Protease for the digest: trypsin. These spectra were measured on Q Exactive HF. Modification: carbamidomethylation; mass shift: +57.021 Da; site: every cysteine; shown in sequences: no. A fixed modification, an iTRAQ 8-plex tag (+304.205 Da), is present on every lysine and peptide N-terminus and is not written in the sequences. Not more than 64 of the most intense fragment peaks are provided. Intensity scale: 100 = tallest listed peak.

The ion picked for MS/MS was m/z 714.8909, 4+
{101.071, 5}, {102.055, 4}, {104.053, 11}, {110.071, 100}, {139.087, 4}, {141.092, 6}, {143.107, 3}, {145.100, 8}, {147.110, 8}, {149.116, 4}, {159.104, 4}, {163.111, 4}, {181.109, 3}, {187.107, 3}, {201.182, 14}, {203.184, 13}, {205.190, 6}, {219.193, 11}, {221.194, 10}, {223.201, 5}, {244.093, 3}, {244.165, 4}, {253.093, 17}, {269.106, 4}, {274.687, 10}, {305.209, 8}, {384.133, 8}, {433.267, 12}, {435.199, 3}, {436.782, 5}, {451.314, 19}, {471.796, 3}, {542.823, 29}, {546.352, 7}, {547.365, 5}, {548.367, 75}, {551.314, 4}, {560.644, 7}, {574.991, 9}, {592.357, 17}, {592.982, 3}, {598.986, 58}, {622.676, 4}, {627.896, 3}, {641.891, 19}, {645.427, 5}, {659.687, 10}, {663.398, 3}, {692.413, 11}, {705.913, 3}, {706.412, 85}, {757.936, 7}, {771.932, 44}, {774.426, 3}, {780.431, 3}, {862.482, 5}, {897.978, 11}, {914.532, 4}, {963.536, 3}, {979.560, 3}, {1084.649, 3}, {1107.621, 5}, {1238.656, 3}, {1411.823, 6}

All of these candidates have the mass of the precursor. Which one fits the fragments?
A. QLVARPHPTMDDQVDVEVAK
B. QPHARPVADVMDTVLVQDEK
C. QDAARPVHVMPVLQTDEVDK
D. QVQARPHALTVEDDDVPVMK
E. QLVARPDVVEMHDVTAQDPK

The answer is E.

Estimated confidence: near certain, 99%
Ions assigned:
110.071: imm H
706.412: b_10(2+)
548.367: y_2
598.986: b_13(3+)
771.932: b_11(2+)
542.823: b_7(2+)
641.891: b_9(2+)
451.314: y_1
253.093: int HD
592.357: b_8(2+)
433.267: b_1
104.053: imm M
897.978: b_13(2+)
274.687: y_2(2+)
384.133: int MHD
546.352: b_2
560.644: b_12(3+)
1411.823: b_10
436.782: b_5(2+)
645.427: b_3
101.071: imm Q
862.482: y_5
269.106: int MH
102.055: imm E
663.398: y_3
244.093: int QD
1084.649: b_7
774.426: y_4-NH3
963.536: y_6